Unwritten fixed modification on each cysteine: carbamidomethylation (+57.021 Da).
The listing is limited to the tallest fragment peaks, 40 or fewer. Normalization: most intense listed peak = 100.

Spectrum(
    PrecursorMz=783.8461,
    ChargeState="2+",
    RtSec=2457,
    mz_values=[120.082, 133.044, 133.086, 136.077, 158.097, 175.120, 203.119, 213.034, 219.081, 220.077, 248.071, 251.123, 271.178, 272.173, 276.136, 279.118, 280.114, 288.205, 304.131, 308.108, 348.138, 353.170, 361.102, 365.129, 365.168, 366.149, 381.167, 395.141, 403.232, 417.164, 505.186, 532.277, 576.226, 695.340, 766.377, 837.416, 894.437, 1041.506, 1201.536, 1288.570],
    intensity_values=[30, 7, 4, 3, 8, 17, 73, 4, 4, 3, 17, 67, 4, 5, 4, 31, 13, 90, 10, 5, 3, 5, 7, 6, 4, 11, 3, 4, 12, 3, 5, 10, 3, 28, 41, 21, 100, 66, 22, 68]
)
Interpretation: FMSCFGAAYEDLR
Probability correct: 99%
Modified residues: only the fixed ones; Molecular formula: C69H99N17O21S2; Precursor mass error: +8.5 ppm; Intensity explained: 84%; Cleavages seen: 11 of 12; Source protein: Nucleoprotein (NP, A0A6G9JWQ2); Taxon: Influenza B; Order taken from the database: F1-M2
Peak labels:
- 120.082: imm. F
- 133.044: imm. C(cam)
- 136.077: imm. Y
- 175.120: y1
- 219.081: MS internal
- 220.077: SC-CO internal
- 248.071: SC internal
- 251.123: a2
- 271.178: y2-NH3
- 276.136: FGA internal
- 279.118: b2
- 280.114: CF-CO internal
- 288.205: y2
- 308.108: CF internal
- 348.138: b3-H2O
- 365.129: CFG internal
- 366.149: b3
- 395.141: SCF internal
- 403.232: y3
- 532.277: y4
- 695.340: y5
- 766.377: y6
- 837.416: y7
- 894.437: y8
- 1041.506: y9
- 1201.536: y10
- 1288.570: y11

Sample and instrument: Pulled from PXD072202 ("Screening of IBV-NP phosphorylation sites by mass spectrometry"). Species in the dataset: Influenza B virus and Influenza B virus (B/Yamanashi/61/2008). Recorded for this sample: strain: B/Yamanashi/61/2008; extract: in-gel tryptic digest. Cleavage enzyme: trypsin. Source instrument: Q Exactive.